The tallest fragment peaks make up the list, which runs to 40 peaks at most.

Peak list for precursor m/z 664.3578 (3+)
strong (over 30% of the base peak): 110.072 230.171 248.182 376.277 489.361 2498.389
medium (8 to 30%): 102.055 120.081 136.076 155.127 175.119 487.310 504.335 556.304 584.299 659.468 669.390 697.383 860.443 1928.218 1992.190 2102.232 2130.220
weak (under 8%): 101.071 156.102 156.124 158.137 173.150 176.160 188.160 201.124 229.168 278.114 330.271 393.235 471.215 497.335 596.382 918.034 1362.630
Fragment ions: y1 (376.277) | y2 (489.361) | y4 (659.468) | b4 (471.215) | b5 (584.299) | b6 (697.383) | b7 (860.443) | a5 (556.304) | a6 (669.390) | immonium E (102.055) | immonium Y (136.076) | tag ion (230.171)
Possible identities:
  RGPC[+57.0215]IIYNEDNGIIK[+229.1629] | 99%
Formula: C84[13C]4H144N23[15N]O26S | Theoretical neutral mass: 1990.0509 Da | Share of listed intensity explained: 53% | Cleavages seen: 7 of 14 | Protein match: Large ribosomal subunit protein uL4 (RPL4, P36578) | Taxon: Homo sapiens | Observed mass: 1990.052 Da

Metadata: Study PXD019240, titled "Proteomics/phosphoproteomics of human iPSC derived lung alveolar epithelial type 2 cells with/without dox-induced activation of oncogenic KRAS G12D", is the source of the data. The origin of the sample is Homo sapiens. Recorded for this sample: strain: iPSC line with NKX2-1 GFP and SFTPC tdTomato reporters; material: iPSC-derived alveolar epithelial type 2 cells; genotype: doxycycline-inducible KRAS G12D in AAVS1; extract: whole proteome; tmt mix: doxycycline vs vehicle. Protease: trypsin. Measured on Q Exactive HF-X. Fragment m/z values are singly charged equivalents where a charge could be assigned, and as recorded otherwise.